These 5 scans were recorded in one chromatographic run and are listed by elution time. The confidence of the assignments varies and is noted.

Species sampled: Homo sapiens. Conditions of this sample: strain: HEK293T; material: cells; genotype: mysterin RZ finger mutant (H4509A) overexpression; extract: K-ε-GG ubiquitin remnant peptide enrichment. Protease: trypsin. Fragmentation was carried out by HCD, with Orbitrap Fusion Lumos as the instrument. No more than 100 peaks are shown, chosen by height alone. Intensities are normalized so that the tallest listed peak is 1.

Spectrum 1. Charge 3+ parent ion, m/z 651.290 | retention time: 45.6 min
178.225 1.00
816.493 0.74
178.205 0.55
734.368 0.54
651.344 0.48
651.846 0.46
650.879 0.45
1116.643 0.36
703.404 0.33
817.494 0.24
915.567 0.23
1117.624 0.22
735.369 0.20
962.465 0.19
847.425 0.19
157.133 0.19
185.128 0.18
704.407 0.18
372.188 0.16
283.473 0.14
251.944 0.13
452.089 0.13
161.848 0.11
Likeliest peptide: QLQDSC(+57.02)EEDLSEK(+114.04)EK (prob. 0.30); QLQDSC(+57.02)EEDLSEKEK(+114.04) (prob. 0.30)
Positional isomers that this scan does not fully resolve.
Annotation for the leading candidate:
734.37  y5
735.37  y5 13C
962.47  y7

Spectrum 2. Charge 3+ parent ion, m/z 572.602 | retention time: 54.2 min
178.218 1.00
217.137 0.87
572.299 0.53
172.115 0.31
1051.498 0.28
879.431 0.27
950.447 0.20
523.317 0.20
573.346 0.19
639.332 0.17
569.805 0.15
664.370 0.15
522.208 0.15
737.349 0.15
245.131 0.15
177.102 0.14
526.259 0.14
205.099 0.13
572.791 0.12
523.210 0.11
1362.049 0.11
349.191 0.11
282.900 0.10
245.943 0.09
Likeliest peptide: MIGFSETAK(+114.04)C(+57.02)QAMK (prob. 0.90)
Bond coverage: 5 of 13
Annotation:
177.10  internal GF-CO
205.10  internal GF
217.14  a2
245.13  b2
349.19  y3
526.26  y8 2+
879.43  y6
950.45  y7
1051.50  y8

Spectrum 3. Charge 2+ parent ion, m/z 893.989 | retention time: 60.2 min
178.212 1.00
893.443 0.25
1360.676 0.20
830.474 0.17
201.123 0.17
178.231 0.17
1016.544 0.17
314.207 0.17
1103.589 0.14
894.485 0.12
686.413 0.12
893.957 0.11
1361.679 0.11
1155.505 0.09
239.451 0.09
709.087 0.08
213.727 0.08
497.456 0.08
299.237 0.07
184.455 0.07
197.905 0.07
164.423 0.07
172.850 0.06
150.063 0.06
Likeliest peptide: TVIIEQSWGSPK(+114.04)VTK (prob. 0.95); TVIIEQSWGSPKVTK(+114.04) (prob. 0.05)
Positional isomers that this scan does not fully resolve.
Bond coverage: 7 of 14
Annotation for the leading candidate:
201.12  b2
314.21  b3
686.41  y5
830.47  y7
1016.54  y8
1103.59  y9
1360.68  y11
1361.68  y11 13C

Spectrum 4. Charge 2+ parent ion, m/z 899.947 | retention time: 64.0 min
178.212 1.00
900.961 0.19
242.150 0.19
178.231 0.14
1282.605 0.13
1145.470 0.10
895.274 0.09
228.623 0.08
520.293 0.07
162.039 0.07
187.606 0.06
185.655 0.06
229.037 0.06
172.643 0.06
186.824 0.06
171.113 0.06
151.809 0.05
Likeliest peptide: GIAYIEFK(+114.04)TEADAEK (prob. 0.40); GIAYIEFKTEADAEK(+114.04) (prob. 0.20)
Positional isomers that this scan does not fully resolve.
Annotation for the leading candidate:
171.11  b2
242.15  b3

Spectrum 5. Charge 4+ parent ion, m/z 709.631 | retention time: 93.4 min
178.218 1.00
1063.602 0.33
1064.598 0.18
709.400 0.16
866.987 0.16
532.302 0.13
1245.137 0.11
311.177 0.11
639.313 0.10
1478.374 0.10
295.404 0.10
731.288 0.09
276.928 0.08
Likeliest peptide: ISQPSDINTFSLVEQLPGK(+114.04)LLEHR (prob. 0.60)
Annotation:
311.18  b3-H2O
532.30  y8 2+
866.99  y14 2+
1063.60  y8
1064.60  y8 13C
1245.14  y21-H2O 2+